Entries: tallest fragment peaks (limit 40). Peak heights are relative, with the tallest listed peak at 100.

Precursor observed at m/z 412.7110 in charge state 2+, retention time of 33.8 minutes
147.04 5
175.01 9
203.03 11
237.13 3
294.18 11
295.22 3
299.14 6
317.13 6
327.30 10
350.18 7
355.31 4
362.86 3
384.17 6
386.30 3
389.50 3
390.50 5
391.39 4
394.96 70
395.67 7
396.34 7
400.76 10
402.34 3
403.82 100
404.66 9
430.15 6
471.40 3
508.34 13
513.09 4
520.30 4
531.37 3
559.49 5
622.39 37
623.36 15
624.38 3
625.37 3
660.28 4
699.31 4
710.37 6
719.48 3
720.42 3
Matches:
1) DSNLTFK, firm
PTMs: none
Molecular formula: C36H57N9O13
Calculated monoisotopic mass: 823.4076 Da
Error: -0.2 ppm
Bonds covered: 6 of 6
Residues the ladder does not order: none
Matched peaks: p-H2O++ (403.82), y5+ (622.39), y5+ isotope (623.36), y4+ (508.34), b2+ (203.03), y2+ (294.18), a2+ (175.01), b3+ (317.13), b4+ (430.15), b3-H2O+ (299.14), y1+ (147.04), b6-H2O+ (660.28), y6++ (355.31), b5+ (531.37)

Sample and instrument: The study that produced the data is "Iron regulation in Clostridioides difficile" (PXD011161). The sample analysed here came from Clostridioides difficile 050-P50-2011. Experimental condition: material: cells (cytoplasmic proteome); genotype: wild type; treatment: high iron; dose: 15 µM iron; time: exponential growth phase; medium: Clostridium difficile minimal medium (CDMM). The proteins underwent trypsin digestion. The mass spectrometer used was LTQ Orbitrap Elite, with CID as the fragmentation method. MS2 resolution: low (0.5 m/z tolerance).